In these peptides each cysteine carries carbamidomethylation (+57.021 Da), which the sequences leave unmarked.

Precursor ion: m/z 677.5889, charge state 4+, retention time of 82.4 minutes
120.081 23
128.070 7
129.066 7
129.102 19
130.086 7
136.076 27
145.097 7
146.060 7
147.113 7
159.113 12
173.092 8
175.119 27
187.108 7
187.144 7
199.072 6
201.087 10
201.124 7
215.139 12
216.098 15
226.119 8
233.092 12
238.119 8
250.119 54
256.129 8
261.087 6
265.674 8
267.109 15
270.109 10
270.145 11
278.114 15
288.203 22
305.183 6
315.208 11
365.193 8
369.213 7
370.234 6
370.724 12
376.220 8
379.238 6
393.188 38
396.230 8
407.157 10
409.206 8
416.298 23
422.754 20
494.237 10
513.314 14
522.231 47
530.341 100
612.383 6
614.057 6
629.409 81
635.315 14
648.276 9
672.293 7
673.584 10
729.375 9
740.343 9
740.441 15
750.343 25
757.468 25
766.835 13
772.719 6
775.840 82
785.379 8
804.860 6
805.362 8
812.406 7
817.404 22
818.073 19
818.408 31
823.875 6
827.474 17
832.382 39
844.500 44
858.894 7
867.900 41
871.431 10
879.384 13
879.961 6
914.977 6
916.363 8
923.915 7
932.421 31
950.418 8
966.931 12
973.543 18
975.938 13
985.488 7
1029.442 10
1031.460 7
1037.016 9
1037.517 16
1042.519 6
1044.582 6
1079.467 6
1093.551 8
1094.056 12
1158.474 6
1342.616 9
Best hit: (+42.01)-AQHELEEAEERADIAESQVNKLR
Estimated probability: 0.99
Molecular formula: C112H183N35O43
Observed mass: 2706.326 Da
Order not fixed by the main ion series: A1-E6, E10-D13
Fragment matches:
* 173.092 = internal EA-CO
* 175.119 = y1
* 201.087 = internal EA
* 216.098 = internal SQ
* 265.674 = y4²⁺
* 267.109 = internal HE
* 288.203 = y2
* 315.208 = y5²⁺
* 370.724 = y6-NH3²⁺
* 379.238 = y6²⁺
* 416.298 = y3
* 422.754 = y7²⁺
* 513.314 = y4-NH3
* 530.341 = y4
* 612.383 = y5-NH3
* 629.409 = y5
* 740.441 = y6-NH3
* 750.343 = b6
* 757.468 = y6
* 766.835 = b13-H2O²⁺
* 775.840 = b13²⁺
* 823.875 = b14-NH3²⁺
* 827.474 = y7-NH3
* 832.382 = b14²⁺
* 844.500 = y7
* 858.894 = b15-H2O²⁺
* 867.900 = b15²⁺
* 879.384 = b7
* 914.977 = y16²⁺
* 923.915 = b16-NH3²⁺
* 932.421 = b16²⁺
* 950.418 = b8
* 966.931 = b17-H2O²⁺
* 973.543 = y8
* 975.938 = b17²⁺
* 1031.460 = b18-NH3²⁺
* 1044.582 = y9
* 1079.467 = b9

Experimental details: The sample under study is from Homo sapiens. The sample: clinical group: histologically normal; time: fetal; material: heart; extract: basic reversed-phase peptide fractionation; method: basic reversed-phase fractionation, LTQ Orbitrap Elite; fraction: 06. Enzyme: trypsin. Fragmentation mode: HCD.